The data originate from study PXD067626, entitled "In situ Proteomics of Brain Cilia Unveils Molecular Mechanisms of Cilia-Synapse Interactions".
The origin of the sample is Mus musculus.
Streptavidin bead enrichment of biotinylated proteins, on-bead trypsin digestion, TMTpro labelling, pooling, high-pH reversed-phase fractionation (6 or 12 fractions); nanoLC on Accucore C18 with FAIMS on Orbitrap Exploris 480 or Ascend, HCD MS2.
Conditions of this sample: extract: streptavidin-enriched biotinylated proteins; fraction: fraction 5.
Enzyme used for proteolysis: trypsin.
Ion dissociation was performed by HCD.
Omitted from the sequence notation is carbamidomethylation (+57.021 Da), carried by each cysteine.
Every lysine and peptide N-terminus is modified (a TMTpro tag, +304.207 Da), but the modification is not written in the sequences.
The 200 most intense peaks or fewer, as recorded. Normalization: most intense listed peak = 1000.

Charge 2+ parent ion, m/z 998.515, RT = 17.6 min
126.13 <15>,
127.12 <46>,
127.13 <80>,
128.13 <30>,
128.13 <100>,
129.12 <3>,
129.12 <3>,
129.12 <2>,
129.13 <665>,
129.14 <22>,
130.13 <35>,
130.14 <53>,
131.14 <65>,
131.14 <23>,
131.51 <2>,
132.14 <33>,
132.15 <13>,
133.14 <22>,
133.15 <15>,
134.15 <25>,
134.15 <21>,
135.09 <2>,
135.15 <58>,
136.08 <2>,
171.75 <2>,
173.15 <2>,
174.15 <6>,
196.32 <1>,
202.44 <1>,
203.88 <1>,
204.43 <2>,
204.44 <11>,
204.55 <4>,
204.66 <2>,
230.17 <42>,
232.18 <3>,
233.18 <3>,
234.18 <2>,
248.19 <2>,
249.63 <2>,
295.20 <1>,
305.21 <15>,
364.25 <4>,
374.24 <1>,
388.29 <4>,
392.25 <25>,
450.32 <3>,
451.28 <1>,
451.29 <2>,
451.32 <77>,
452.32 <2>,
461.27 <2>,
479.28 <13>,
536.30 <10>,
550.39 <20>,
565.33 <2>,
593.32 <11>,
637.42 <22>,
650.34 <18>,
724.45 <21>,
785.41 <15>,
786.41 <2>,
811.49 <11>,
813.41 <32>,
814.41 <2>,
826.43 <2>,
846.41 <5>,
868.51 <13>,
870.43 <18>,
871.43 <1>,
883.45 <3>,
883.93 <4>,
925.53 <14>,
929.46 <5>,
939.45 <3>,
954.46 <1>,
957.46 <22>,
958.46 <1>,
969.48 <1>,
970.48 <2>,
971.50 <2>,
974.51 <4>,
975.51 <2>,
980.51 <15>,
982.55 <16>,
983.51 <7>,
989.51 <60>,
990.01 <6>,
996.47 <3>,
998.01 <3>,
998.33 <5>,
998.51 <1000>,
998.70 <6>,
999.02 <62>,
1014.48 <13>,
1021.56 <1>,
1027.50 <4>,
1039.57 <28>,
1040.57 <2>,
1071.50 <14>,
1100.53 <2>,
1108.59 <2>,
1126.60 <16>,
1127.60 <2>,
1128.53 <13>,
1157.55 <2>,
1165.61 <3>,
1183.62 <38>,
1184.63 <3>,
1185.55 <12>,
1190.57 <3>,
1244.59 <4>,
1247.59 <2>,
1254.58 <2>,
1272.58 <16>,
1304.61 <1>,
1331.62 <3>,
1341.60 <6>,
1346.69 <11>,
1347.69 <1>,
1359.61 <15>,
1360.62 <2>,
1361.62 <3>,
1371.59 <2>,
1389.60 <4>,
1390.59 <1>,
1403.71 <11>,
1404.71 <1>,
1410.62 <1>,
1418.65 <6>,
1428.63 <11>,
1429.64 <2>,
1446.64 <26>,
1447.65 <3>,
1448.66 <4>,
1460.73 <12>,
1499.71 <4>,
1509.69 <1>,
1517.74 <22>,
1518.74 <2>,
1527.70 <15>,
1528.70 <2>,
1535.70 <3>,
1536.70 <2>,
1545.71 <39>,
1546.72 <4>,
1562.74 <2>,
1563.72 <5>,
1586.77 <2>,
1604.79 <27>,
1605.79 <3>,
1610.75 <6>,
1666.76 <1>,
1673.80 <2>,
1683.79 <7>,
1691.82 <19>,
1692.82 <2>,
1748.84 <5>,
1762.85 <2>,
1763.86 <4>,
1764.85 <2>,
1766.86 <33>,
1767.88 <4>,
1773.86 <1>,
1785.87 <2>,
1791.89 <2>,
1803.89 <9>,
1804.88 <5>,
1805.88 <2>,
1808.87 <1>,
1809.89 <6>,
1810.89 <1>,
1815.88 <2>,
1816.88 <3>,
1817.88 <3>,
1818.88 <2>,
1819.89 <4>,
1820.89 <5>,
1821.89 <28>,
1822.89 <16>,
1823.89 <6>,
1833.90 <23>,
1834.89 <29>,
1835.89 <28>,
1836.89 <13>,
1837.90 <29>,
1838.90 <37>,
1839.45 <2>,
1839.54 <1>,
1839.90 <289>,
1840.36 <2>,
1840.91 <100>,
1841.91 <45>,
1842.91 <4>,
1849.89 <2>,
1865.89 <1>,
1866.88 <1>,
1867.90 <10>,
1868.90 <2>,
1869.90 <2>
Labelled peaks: 126.13 reporter; 127.12 reporter; 127.13 reporter; 128.13 reporter; 128.13 reporter; 129.12 reporter; 129.13 reporter; 129.14 reporter; 130.13 reporter; 130.14 reporter; 131.14 reporter; 131.14 reporter; 132.14 reporter; 132.15 reporter; 133.14 reporter; 133.15 reporter; 134.15 reporter; 134.15 reporter; 135.15 reporter; 136.08 imm. Y; 305.21 whole tag; 364.25 a1; 392.25 b1; 451.29 a2; 451.32 y1; 452.32 y1 iso1; 461.27 b2-H2O; 479.28 b2; 536.30 b3; 550.39 y2; 565.33 a4; 593.32 b4; 637.42 y3; 650.34 b5; 724.45 y4; 785.41 a6; 786.41 a6 iso1; 811.49 y5; 813.41 b6; 814.41 b6 iso1; 868.51 y6; 870.43 b7; 871.43 b7 iso1; 925.53 y7; 929.46 a8; 939.45 b8-H2O; 957.46 b8; 958.46 b8 iso1; 982.55 y8; 989.51 prec-H2O++; 990.01 prec-H2O++ iso1; 996.47 b9-H2O; 998.51 prec++; 999.02 prec++ iso1; 1014.48 b9; 1021.56 y9-H2O; 1039.57 y9; 1040.57 y9 iso1; 1071.50 b10; 1100.53 a11; 1108.59 y10-H2O; 1126.60 y10; 1127.60 y10 iso1; 1128.53 b11; 1157.55 a12; 1165.61 y11-H2O; 1183.62 y11; 1184.63 y11 iso1; 1185.55 b12; 1244.59 a13; 1272.58 b13; 1331.62 a14; 1341.60 b14-H2O; 1346.69 y12; 1347.69 y12 iso1; 1359.61 b14; 1360.62 b14 iso1; 1361.62 b14 iso2; 1403.71 y13; 1404.71 y13 iso1; 1418.65 a15; 1428.63 b15-H2O; 1429.64 b15-H2O iso1; 1446.64 b15; 1447.65 b15 iso1; 1448.66 b15 iso2; 1460.73 y14; 1517.74 y15; 1518.74 y15 iso1; 1527.70 b16-H2O; 1528.70 b16-H2O iso1; 1545.71 b16; 1546.72 b16 iso1; 1586.77 y16-H2O; 1604.79 y16; 1605.79 y16 iso1
Match: SSGGGYGSGGGGSSSVK (prob. 99%)
Modified residues: only the fixed ones; Intensity explained: 76%; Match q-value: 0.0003; Protein's organism: Homo sapiens; Cleavage: one end was not made by the enzyme